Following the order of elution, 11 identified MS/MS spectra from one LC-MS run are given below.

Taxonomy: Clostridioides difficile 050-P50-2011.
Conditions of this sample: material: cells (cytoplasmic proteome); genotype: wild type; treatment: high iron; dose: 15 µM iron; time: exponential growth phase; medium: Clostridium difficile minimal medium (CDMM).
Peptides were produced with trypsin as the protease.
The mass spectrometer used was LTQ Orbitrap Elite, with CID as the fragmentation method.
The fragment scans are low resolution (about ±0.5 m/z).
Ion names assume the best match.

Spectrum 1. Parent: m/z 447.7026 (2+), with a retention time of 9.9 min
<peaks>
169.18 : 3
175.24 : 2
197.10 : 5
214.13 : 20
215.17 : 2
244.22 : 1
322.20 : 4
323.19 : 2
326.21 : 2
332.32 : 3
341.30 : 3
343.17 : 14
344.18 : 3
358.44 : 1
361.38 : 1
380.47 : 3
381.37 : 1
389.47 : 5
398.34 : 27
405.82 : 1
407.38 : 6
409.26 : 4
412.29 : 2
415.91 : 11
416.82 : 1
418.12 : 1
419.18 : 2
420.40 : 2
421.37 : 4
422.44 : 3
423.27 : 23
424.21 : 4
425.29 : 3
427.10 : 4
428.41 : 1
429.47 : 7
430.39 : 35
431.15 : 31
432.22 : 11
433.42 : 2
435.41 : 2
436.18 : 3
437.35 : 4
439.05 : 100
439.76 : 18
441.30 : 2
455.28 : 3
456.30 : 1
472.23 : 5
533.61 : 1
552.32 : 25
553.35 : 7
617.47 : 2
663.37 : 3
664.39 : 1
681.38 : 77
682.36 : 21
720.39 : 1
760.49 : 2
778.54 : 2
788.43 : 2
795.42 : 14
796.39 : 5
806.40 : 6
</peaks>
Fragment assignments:
y1	175.24
y2	322.20
y3	423.27
y4	552.32
y5	681.38
y5++	341.30
y6	795.42
y6++	398.34
b2	214.13
b3	343.17
b4	472.23
y5-H2O	663.37
b2-NH3	197.10
b3-NH3	326.21
b4-NH3	455.28
parent-H2O++	439.05
y3 13C	424.21
b4-NH3 13C	456.30
y4 13C	553.35
y5 13C	682.36
y6 13C	796.39
Interpretation: VNEETM[Oxidation]R (0.99)
Explained intensity: 64%; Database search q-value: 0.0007

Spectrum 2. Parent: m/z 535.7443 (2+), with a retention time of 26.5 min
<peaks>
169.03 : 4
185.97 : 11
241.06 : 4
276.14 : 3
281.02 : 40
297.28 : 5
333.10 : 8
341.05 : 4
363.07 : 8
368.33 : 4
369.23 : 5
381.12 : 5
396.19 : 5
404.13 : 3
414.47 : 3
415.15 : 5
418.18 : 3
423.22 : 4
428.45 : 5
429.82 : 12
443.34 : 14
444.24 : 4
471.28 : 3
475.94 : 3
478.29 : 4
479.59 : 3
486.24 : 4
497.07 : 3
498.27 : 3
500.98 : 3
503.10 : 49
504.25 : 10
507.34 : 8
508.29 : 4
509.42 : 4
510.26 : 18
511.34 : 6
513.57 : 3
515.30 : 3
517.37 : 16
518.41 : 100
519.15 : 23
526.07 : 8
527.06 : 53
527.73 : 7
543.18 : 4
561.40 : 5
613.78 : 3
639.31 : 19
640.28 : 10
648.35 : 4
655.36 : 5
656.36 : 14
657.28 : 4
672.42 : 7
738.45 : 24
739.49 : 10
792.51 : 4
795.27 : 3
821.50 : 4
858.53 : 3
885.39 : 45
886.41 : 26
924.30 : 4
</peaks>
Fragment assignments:
y2	276.14
y3	423.22
y4	510.26
y5	639.31
y6	738.45
y7	885.39
y7++	443.34
y8++	507.34
b2	185.97
b3	333.10
b6	648.35
b7	795.27
b8	924.30
b2-NH3	169.03
b4-NH3	415.15
b5-H2O	543.18
parent-H2O++	527.06
y4 13C	511.34
y5 13C	640.28
y6 13C	739.49
y7 13C	886.41
Interpretation: GQM[Oxidation]VESFEK (0.99)
Explained intensity: 41%; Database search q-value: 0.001

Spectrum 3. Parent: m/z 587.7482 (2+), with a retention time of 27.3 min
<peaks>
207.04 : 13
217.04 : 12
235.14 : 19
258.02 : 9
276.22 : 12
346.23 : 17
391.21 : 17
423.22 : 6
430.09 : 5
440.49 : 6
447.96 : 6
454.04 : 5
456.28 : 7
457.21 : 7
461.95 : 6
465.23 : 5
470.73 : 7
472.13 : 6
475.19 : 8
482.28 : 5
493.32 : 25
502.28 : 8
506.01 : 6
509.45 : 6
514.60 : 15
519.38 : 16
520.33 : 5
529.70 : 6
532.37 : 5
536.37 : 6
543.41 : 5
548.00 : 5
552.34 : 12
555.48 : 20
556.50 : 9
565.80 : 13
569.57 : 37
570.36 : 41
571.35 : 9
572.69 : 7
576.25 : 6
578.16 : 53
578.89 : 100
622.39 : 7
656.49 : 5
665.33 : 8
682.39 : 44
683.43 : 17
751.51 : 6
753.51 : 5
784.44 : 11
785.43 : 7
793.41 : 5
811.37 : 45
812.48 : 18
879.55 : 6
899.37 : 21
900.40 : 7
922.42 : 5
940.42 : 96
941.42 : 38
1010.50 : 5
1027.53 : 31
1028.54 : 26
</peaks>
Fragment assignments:
y2	276.22
y3	391.21
y4	519.38
y5	682.39
y6	811.37
y7	940.42
y7++	470.73
y8	1027.53
y8++	514.60
b2	235.14
b4	493.32
b6	784.44
b7	899.37
y4-NH3	502.28
y5-NH3	665.33
y6-H2O	793.41
y7-H2O	922.42
b2-H2O	217.04
b3-H2O	346.23
b4-H2O	475.19
a2	207.04
a4	465.23
parent-H2O++	578.89
y4 13C	520.33
y5 13C	683.43
b6 13C	785.43
y6 13C	812.48
b7 13C	900.40
y7 13C	941.42
Interpretation: FSEEYQDEK (0.99)
Explained intensity: 63%; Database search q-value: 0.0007

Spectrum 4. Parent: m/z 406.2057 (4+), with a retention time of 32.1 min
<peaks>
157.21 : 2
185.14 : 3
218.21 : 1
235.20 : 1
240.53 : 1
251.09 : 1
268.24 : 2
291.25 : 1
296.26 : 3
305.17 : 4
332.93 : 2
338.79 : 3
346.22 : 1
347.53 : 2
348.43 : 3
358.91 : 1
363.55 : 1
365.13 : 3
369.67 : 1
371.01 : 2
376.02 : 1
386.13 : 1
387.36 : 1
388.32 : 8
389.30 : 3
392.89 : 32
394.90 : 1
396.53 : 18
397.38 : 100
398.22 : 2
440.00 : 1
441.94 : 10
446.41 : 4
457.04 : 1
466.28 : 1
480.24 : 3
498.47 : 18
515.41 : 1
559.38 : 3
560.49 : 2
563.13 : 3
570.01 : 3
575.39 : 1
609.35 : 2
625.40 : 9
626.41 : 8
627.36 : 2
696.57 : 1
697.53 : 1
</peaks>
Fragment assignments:
y7++	441.94
y9++	563.13
y11+++	446.41
b6++	371.01
b4-H2O	480.24
b5-H2O	609.35
y8++ or y12+++	498.47
Interpretation: ERPDEIRPYTM[Oxidation]AK (0.99)
Explained intensity: 15%; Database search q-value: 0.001

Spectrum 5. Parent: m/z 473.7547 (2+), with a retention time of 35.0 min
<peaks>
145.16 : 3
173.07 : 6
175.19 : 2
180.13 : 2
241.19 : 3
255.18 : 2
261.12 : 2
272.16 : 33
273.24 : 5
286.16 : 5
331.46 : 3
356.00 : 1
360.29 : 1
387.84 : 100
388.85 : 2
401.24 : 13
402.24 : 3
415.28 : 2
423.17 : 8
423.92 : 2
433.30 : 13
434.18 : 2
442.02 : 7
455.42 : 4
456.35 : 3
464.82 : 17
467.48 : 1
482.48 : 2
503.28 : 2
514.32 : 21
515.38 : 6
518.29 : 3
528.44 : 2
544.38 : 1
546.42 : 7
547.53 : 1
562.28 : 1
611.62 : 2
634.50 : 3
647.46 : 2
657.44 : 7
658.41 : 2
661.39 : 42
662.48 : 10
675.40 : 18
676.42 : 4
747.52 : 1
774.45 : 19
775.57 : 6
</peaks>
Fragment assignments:
y1	175.19
y2	272.16
y3	401.24
y4	514.32
y5	661.39
y6	774.45
y6++	387.84
y7++	423.17
b2	173.07
b3	286.16
b4	433.30
b5	546.42
b6	675.40
b4-H2O	415.28
b6-H2O	657.44
a2	145.16
a5	518.29
a6	647.46
parent-H2O++	464.82
y3 13C	402.24
b4 13C	434.18
y4 13C	515.38
b5 13C	547.53
b6-H2O 13C	658.41
y5 13C	662.48
b6 13C	676.42
y6 13C	775.57
Interpretation: TAIM[Oxidation]LEPR (0.99)
Explained intensity: 87%; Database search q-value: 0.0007

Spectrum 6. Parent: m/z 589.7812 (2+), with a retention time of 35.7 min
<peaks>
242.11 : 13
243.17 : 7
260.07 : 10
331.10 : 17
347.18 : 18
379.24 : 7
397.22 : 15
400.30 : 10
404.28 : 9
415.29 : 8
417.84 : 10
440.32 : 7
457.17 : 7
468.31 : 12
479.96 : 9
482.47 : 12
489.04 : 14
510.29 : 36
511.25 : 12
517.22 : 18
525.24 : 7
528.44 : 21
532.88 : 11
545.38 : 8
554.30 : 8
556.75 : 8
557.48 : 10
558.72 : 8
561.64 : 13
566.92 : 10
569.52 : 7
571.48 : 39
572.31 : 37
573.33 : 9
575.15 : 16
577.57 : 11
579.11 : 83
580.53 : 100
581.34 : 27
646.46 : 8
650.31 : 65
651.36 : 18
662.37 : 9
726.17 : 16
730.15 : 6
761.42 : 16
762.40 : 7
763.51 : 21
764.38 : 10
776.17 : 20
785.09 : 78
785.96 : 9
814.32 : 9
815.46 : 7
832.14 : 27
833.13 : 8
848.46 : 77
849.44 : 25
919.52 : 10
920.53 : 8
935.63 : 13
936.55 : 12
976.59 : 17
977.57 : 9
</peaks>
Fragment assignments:
y3	347.18
y5	517.22
y6	646.46
y7	761.42
y8	848.46
y9	919.52
y10	976.59
b4	331.10
b7	662.37
b9	832.14
b9-H2O	814.32
b3-H2O or y2-H2O	242.11
b3 or y2	260.07
parent-H2O++	580.53
y7 13C	762.40
b9 13C	833.13
y8 13C	849.44
y10 13C	977.57
Interpretation: DSGASDEGLSIK (0.99)
Explained intensity: 33%; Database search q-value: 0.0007

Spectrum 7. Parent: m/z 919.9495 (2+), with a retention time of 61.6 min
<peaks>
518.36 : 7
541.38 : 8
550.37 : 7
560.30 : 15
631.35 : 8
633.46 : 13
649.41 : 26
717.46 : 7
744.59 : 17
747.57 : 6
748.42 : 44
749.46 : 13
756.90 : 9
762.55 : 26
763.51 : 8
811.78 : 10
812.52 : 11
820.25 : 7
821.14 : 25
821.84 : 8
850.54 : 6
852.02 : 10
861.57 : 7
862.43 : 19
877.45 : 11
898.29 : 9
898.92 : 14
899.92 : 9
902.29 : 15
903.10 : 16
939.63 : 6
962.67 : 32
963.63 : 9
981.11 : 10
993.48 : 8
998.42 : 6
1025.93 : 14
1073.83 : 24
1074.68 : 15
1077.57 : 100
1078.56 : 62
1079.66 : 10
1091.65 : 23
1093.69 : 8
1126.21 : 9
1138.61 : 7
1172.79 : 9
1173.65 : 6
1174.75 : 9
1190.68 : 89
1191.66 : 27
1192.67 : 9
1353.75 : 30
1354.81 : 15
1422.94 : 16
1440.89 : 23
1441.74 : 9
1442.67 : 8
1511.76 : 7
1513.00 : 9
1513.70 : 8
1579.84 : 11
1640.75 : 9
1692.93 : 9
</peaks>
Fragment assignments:
y4	518.36
y5	633.46
y6	748.42
y7	861.57
y8	962.67
y9	1077.57
y10	1190.68
y11	1353.75
y12	1440.89
y13	1511.76
y14	1640.75
y14++	821.14
b6	649.41
b7	762.55
b8	877.45
b10	1091.65
b14	1579.84
b15	1692.93
y13-H2O++	747.57
b6-H2O	631.35
b7-H2O	744.59
y6 13C	749.46
b7 13C	763.51
y8 13C	963.63
y9 13C	1078.56
y10 13C	1191.66
y11 13C	1354.81
y12 13C	1441.74
Interpretation: VVEASYIDTLDDEELK (0.99)
Explained intensity: 64%; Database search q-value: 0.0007

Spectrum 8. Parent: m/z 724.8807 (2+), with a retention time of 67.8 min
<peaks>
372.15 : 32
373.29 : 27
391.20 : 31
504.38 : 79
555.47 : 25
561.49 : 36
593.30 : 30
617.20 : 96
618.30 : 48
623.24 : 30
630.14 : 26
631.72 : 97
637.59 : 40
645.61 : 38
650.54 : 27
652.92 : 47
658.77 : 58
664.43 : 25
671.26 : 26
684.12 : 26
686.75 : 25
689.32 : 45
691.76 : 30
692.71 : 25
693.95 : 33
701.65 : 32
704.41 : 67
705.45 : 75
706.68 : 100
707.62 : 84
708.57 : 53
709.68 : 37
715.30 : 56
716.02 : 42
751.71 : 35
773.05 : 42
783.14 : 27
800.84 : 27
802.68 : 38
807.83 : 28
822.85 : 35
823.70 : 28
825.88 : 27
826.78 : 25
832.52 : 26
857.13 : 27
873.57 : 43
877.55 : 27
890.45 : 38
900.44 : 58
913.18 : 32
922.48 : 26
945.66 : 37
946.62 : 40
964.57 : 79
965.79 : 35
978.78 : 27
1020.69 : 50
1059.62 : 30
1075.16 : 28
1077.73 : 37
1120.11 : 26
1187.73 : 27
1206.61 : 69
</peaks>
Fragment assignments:
y3	391.20
y4	504.38
y5	617.20
y7	877.55
y8	964.57
y9	1077.73
y10	1206.61
b3	372.15
b7	832.52
b8	945.66
b10	1187.73
y9-H2O	1059.62
parent-H2O++	716.02
y5 13C	618.30
Interpretation: IEELSM[Oxidation]LLIEDK (0.99)
Explained intensity: 25%; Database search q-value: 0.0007

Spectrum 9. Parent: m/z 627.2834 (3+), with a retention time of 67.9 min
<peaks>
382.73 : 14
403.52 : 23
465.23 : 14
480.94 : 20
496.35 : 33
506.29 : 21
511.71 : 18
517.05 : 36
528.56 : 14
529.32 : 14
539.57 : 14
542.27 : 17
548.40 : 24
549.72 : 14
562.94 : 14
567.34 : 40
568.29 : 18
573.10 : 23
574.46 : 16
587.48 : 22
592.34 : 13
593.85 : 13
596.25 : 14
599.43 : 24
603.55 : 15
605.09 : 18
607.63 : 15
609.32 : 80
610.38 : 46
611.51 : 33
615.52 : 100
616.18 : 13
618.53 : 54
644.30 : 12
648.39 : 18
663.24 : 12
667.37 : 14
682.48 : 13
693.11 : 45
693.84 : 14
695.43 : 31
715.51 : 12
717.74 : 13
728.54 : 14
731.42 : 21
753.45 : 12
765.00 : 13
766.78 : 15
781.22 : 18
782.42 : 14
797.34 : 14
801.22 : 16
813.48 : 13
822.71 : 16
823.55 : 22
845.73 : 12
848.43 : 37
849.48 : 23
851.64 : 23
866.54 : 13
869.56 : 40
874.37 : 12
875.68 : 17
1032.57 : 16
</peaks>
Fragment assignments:
y4	496.35
y5	567.34
y6	695.43
y7	782.42
y8	869.56
y9	1032.57
y9++	517.05
y12++	667.37
y14++	781.22
b8	848.43
b9++	506.29
b10++	549.72
b13++	693.11
b5-H2O	529.32
b6-H2O	644.30
b7-H2O	731.42
y5 13C	568.29
b8 13C	849.48
Interpretation: DGFNLDSVYSSQASFDK (0.99)
Explained intensity: 32%; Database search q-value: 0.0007

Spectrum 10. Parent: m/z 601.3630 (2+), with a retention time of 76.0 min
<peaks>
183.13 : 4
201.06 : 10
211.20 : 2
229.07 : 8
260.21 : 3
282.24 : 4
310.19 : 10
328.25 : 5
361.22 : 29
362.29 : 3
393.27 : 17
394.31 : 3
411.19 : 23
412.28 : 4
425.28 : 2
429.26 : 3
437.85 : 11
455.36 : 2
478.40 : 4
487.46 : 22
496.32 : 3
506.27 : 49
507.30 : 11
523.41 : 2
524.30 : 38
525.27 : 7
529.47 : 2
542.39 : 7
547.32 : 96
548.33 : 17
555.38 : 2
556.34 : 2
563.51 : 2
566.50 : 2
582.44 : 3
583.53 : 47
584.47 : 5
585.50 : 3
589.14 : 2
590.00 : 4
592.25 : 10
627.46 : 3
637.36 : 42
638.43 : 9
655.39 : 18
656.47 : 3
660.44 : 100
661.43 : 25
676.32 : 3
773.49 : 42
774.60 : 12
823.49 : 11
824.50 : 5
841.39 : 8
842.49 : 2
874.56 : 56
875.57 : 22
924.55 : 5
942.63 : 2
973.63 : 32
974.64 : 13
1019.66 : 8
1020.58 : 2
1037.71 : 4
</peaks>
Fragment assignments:
y2	260.21
y3	361.22
y4	547.32
y5	660.44
y6	773.49
y7	874.56
y7++	437.85
y8	973.63
y8++	487.46
b2	229.07
b3	328.25
b4	429.26
b5	542.39
b6	655.39
b7	841.39
b8	942.63
b2-H2O	211.20
b3-H2O	310.19
b4-H2O	411.19
b5-H2O	524.30
b6-H2O	637.36
b7-H2O	823.49
b8-H2O	924.55
b9-H2O	1037.71
a2	201.06
a6	627.46
parent-H2O++	592.25
y3 13C	362.29
b4-H2O 13C	412.28
b5-H2O 13C	525.27
y4 13C	548.33
b6-H2O 13C	638.43
b6 13C	656.47
y5 13C	661.43
y6 13C	774.60
b7-H2O 13C	824.50
b7 13C	842.49
y7 13C	875.57
y8 13C	974.64
Interpretation: EVVTLLWTIK (0.99)
Explained intensity: 79%; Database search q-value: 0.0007

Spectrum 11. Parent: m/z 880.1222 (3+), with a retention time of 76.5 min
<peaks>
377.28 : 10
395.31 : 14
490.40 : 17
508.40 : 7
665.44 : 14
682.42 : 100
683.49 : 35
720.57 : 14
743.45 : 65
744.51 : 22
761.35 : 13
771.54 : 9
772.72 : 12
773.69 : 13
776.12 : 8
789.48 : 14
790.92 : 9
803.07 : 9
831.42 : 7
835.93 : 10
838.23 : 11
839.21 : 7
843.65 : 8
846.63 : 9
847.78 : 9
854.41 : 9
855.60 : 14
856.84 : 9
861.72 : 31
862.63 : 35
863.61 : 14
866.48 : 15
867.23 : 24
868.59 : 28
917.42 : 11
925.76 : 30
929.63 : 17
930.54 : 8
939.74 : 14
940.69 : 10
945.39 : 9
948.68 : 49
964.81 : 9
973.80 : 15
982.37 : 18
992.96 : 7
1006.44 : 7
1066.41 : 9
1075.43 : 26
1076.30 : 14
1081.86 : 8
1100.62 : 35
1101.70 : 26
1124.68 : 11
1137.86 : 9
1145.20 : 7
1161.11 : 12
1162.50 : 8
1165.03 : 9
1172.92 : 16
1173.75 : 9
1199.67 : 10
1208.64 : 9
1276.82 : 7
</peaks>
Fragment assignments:
y4	490.40
y7	743.45
y8	929.63
y10	1100.62
y11	1199.67
y14++	803.07
y17++	925.76
y18++	982.37
b7	789.48
b12	1276.82
b13++	720.57
b16++	855.60
b17++	948.68
b20++	1075.43
b7-H2O	771.54
b17-H2O++	939.74
y15++ or b16-H2O++	846.63
y7 13C	744.51
y10 13C	1101.70
Interpretation: TTVFNLLTGSNQYVGNWPGVTIEK (0.90)
Explained intensity: 38%; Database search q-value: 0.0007